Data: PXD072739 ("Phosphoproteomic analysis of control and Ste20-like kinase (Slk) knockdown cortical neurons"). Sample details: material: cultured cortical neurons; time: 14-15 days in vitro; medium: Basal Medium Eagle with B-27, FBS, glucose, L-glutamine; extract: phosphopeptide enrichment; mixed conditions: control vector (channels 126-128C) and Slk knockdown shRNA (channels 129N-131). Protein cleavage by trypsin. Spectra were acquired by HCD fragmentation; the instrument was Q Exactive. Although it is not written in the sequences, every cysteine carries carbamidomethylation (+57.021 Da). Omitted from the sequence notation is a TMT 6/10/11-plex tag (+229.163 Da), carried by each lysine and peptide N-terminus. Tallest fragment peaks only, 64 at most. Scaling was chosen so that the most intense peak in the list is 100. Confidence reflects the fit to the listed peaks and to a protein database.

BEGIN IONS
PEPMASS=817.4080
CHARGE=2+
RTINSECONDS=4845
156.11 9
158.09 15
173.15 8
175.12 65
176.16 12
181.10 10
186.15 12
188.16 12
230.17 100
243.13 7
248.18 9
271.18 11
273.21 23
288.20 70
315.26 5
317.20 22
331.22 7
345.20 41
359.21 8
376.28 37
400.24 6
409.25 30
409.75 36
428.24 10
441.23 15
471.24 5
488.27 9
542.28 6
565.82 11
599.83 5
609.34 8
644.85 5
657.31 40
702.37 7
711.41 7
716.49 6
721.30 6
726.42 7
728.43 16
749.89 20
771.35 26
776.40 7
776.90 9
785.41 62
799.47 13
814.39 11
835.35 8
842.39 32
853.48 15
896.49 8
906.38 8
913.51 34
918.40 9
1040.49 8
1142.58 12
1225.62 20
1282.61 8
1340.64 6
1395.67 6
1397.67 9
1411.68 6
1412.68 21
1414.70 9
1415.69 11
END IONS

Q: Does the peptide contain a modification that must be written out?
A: Yes, the peptide is modified: oxidation on M2.

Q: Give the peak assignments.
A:
- 175.12: y1 +R
- 288.20: y2 +I
- 728.43: y6
- 799.47: y7 +A
- 400.24: y7++
- 913.51: y8 +N
- 1142.58: y10 +ND
- 345.20: b1 +D
- 721.30: b4 +M(ox)ND
- 835.35: b5 +N
- 906.38: b6 +A
- 158.09: y1-NH3
- 271.18: y2-NH3
- 711.41: y6-NH3
- 896.49: y8-NH3
- 1225.62: y11-CH4SO
- 428.24: b2-CH4SO
- 542.28: b3-CH4SO
- 657.31: b4-CH4SO
- 771.35: b5-CH4SO
- 842.39: b6-CH4SO
- 1040.49: b8-CH4SO
- 1282.61: b10-CH4SO
- 317.20: a1
- 785.41: parent-CH4SO++
- 441.23: internal-PTIE
- 230.17: whole tag

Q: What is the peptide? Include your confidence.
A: DM(ox)NDNAPTIEIR, very strong

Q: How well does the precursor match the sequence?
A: Error +2.1 ppm vs. calculated m/z 817.4063.

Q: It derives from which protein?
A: Protocadherin 1 (Pcdh1, F7BJK1), residues 218 to 229.

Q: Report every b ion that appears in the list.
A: b1, b4, b5 and b6.